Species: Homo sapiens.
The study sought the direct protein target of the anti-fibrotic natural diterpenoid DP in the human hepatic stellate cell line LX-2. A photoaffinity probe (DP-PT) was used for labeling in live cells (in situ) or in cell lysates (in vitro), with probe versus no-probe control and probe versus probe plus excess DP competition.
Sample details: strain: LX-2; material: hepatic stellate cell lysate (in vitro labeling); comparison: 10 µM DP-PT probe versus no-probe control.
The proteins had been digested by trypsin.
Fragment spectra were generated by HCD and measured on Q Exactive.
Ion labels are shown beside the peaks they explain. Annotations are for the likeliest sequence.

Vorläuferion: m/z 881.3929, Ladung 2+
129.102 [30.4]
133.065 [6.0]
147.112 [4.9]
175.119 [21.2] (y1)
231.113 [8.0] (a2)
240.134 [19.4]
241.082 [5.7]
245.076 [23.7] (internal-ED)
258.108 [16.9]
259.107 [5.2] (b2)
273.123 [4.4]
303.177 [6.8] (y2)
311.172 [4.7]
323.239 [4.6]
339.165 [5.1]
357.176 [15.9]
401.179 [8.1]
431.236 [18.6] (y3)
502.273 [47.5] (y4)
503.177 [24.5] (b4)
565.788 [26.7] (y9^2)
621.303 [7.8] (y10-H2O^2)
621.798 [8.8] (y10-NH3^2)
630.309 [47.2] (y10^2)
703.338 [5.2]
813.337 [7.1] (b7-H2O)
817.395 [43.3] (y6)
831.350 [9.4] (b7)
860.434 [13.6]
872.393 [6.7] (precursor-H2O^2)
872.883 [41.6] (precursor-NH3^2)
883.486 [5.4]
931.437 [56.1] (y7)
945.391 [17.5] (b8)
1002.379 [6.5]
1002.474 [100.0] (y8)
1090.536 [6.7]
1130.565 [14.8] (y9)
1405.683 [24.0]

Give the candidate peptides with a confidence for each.
(pyro)-QFEDEKANWEAQQR (almost certain)

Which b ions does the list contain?
b2, b4, b7 and b8.

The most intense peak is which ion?
The peak at m/z 1002.474 is the ion y8, which here means the last 8 residues (ANWEAQQR), charge 1+.

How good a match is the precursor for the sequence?
Taking 881.3950 as the calculated m/z, the error equals -2.4 ppm.

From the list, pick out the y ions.
y1, y2, y3, y4, y6, y7, y8, y9 and y10.